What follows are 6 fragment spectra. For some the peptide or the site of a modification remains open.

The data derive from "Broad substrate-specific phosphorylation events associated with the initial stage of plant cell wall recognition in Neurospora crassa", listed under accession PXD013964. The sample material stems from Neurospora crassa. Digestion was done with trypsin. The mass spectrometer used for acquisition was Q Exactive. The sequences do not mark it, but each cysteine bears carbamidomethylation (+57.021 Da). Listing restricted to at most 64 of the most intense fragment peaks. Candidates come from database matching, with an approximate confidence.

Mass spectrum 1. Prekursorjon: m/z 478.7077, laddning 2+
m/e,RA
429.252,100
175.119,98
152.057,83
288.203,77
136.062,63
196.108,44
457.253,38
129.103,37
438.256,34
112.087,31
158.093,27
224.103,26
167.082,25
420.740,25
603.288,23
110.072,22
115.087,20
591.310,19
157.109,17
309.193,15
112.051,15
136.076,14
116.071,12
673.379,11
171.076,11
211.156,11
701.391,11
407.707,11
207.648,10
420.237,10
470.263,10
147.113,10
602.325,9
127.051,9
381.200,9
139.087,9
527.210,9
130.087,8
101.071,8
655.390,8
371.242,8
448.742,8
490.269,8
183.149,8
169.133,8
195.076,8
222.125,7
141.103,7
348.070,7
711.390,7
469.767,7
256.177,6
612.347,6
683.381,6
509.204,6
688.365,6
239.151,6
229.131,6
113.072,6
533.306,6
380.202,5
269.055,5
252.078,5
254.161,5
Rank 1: TS(+79.97)PTSDIR, probability 85%; or T(+79.97)SPTSDIR, probability 10%
Protein: Uncharacterized protein (NCU04199, Q1K7D5)
Interpreted peaks (best match): y1 +R 175.119, y2 +I 288.203, y4 +SD 490.269, y5 +T 591.310, y6 +P 688.365, b2 +TS(+79.97) 269.055, y1-H2O 157.109, y1-NH3 158.093, b2-H3PO4 171.076, imm. R-NH3 112.087

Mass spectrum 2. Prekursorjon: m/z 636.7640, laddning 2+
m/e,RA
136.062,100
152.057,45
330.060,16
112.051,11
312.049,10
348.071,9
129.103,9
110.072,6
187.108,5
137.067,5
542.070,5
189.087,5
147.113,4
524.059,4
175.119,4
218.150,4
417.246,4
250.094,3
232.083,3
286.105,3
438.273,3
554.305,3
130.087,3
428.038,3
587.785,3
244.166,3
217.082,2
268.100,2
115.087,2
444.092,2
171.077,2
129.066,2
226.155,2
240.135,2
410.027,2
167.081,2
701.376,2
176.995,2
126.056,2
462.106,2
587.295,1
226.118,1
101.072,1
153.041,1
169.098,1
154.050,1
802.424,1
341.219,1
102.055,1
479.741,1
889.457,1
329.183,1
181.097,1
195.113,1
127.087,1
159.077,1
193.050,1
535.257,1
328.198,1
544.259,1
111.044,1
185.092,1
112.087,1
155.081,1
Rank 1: SES(+79.97)STFHAQAK, probability 85%; or anything else, probability 15%
Protein: histidine kinase (NCU02057, V5IQ32)
Interpreted peaks: y1 +K 147.113, y2 +A 218.150, y4 +AQ 417.246, y5 +H 554.305, y6 +F 701.376, y7 +T 802.424, y8 +S 889.457, b2 +SE 217.082, y1-H2O 129.103, y1-NH3 130.087, y3-H2O 328.198, y3-NH3 329.183, y9-H3PO4++ 479.741, y10-H3PO4++ 544.259, b3-H3PO4 286.105, a2 189.087, imm. Q 101.072, imm. E 102.055, imm. H 110.072

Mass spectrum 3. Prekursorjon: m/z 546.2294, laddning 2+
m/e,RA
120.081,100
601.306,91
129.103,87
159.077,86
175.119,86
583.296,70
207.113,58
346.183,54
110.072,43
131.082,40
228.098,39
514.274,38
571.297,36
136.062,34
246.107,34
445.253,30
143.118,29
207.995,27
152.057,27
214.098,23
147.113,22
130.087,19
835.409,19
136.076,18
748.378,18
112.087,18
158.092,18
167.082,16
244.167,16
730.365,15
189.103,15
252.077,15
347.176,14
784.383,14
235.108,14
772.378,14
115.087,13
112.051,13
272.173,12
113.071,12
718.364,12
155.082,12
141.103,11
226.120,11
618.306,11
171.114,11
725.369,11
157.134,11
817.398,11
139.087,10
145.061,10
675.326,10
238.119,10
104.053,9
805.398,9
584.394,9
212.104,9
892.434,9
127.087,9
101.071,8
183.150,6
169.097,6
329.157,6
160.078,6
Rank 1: TGSFSS(+79.97)VGNR, probability 95%
Protein: Vacuolar amino acid transporter 1 (NCU06231, Q7SBS4)
Interpreted peaks: y1 +R 175.119, y3 +GN 346.183, y4 +V 445.253, b2 +TG 159.077, b3 +S 246.107, y1-NH3 158.092, y3-NH3 329.157, y5-H3PO4 514.274, y6-H3PO4 601.306, y7-H3PO4 748.378, y8-H3PO4 835.409, y9-H3PO4 892.434, b3-H2O 228.098, a2 131.082, int(GS) 145.061, int(SF-CO) 207.113, int(SF) 235.108, imm. R-NH3 112.087, imm. F 120.081

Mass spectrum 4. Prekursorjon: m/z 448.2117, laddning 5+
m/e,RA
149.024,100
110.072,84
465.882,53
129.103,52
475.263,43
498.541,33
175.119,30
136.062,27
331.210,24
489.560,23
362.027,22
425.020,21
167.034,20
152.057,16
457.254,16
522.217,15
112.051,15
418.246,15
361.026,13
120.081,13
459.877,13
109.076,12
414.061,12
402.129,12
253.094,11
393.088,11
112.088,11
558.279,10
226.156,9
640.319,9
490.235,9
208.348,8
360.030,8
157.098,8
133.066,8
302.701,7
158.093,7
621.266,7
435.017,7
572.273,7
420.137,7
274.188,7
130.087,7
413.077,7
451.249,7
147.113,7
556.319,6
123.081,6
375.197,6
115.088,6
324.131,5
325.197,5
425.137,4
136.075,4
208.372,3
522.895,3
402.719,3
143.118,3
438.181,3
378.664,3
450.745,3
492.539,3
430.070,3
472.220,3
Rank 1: RVS(+79.97)GSGGGHGTAHHDAVVGSGVR, probability 65%; or RVSGS(+79.97)GGGHGTAHHDAVVGSGVR, probability 30%
Protein: Uncharacterized protein (NCU09693, V5IL77)
Interpreted peaks (best match): y1 +R 175.119, y2 +V 274.188, y3 +G 331.210, y4 +S 418.246, y5 +G 475.263, b9++ 438.181, b13++ 621.266, b15+++ +HD 498.541, b16+++ +A 522.217, y1-NH3 158.093, y5-H2O 457.254, y6-H2O 556.319, b2-NH3++ 120.081, b3-H3PO4 325.197, b8-H3PO4 640.319, b13-H3PO4++ 572.273, int(HDA) 324.131, imm. H 110.072, imm. R-NH3 112.088

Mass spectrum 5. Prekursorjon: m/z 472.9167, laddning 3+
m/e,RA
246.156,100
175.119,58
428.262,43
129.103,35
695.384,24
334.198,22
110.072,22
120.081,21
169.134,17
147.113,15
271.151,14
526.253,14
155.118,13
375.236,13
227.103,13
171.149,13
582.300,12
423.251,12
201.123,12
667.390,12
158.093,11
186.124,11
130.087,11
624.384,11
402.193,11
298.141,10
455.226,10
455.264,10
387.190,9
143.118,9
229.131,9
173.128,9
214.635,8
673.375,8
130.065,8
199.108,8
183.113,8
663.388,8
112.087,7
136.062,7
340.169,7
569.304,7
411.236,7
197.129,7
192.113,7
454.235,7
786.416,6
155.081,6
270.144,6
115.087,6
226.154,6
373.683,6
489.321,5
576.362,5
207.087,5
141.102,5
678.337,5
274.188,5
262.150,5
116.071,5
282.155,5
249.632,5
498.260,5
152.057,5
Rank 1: RPTSAS(+79.97)LPVPGVR, probability 70%; or RPTS(+79.97)ASLPVPGVR, probability 10%; or anything else, probability 20%
Protein: Transglutaminase-like domain-containing protein (NCU04382, Q7RZ90)
Interpreted peaks (best match): y1 +R 175.119, y2 +V 274.188, y4 +PG 428.262, y4++ 214.635, y6 +PV 624.384, y11++ 582.300, y1-NH3 158.093, y4-NH3 411.236, b7-H3PO4 695.384, imm. R-NH3 112.087

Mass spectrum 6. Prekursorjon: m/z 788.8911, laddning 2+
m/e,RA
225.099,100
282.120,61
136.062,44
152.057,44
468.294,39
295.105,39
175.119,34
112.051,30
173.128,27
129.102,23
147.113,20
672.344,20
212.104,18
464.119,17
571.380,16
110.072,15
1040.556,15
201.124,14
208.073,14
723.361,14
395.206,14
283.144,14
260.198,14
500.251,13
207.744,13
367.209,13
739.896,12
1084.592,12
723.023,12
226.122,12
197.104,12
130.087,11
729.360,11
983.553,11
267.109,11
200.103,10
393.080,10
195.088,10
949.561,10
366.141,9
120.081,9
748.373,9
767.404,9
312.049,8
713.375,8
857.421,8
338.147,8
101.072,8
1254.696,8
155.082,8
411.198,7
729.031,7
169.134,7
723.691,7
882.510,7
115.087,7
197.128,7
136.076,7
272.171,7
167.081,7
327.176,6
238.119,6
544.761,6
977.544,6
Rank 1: SHGITTGNAS(+79.97)PTLIK, probability 85%; or SHGITT(+79.97)GNASPTLIK, probability 10%; or SHGIT(+79.97)TGNASPTLIK, probability 5%
Protein: White collar 2 protein (wc-2, P78714)
Interpreted peaks (best match): y1 +K 147.113, y2 +I 260.198, y5 +PTL 571.380, b2 +SH 225.099, b3 +G 282.120, b4 +I 395.206, y1-H2O 129.102, y1-NH3 130.087, y9-H3PO4 882.510, y10-H3PO4 983.553, y11-H3PO4 1084.592, y13-H3PO4 1254.696, b9-H2O++ 411.198, a2 197.104, a4 367.209, precursor-H3PO4++ 739.896, imm. H 110.072